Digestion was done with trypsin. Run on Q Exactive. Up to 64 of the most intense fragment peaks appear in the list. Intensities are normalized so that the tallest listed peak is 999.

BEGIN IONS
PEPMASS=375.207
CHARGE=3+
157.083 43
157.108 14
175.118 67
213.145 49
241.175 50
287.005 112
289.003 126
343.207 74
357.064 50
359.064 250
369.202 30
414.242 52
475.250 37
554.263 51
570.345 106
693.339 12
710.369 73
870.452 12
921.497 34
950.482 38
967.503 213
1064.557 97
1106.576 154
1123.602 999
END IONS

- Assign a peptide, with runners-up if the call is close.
  RPQGDRAPAR [99%]

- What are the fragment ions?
  prec = 1123.602 | y9 = 967.503 | y5 = 570.345 | y3 = 343.207 | b6 = 710.369 | y1 = 175.118 | y4 = 414.242 | b5 = 554.263 | y9-NH3 = 950.482 | b9++ = 475.250 | prec-H2O+++ = 369.202 | y1-H2O = 157.108 | y8 = 870.452 | b6-NH3 = 693.339

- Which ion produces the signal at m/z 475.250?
  You are looking at b9++ at m/z 475.250, which corresponds to the first 9 residues (RPQGDRAPA), charge 2+.